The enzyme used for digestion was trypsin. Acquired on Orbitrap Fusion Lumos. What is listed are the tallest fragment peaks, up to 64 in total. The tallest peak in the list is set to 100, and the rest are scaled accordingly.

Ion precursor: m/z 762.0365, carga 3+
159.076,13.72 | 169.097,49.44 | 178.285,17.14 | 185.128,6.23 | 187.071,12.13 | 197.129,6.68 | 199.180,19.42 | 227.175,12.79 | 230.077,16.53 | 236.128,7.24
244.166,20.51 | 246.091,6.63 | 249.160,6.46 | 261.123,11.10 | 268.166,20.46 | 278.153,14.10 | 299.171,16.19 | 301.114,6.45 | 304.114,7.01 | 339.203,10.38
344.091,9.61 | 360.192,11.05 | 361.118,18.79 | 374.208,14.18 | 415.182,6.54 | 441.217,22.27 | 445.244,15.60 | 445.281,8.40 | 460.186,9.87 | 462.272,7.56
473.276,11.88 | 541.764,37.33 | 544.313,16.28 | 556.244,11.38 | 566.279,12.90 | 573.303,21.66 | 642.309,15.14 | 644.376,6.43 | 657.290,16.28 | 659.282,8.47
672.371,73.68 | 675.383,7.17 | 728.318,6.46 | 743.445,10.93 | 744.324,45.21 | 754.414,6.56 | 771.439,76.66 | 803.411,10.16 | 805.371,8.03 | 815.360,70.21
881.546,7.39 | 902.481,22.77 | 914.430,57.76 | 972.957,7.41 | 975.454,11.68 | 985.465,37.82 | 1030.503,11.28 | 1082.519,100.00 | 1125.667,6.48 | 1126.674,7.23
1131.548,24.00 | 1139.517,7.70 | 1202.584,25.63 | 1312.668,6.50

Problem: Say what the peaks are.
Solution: 278.153 = y2 +MK, 441.217 = y3 +Y, 556.244 = y4 +D, 657.290 = y5 +T, 744.324 = y6 +S, 815.360 = y7 +A, 914.430 = y8 +V, 985.465 = y9 +A, 1082.519 = y10 +P, 541.764 = y10(2+), 642.309 = y18(3+), 197.129 = b2 +VP, 360.192 = b3 +Y, 473.276 = b4 +I, 544.313 = b5 +A, 672.371 = b6 +Q, 771.439 = b7 +V, 902.481 = b8 +M, 1131.548 = b10 +ND, 1202.584 = b11 +A, 261.123 = y2-NH3, 754.414 = b7-NH3, 445.281 = a4, 644.376 = a6, 743.445 = a7, 159.076 = internal-AS, 169.097 = internal-AP, 185.128 = internal-IA, 187.071 = internal-DA, 230.077 = internal-ND, 246.091 = internal-MN, 268.166 = internal-PAV, 299.171 = internal-AQV, 301.114 = internal-NDA, 304.114 = internal-STD, 339.203 = internal-APAV, 361.118 = internal-MND, 374.208 = internal-PYI, 445.244 = internal-PYIA, 460.186 = internal-VMND, 573.303 = internal-PYIAQ

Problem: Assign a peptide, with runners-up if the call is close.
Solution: VPYIAQVMNDAPAVASTDYMK
Confidence: high, 99%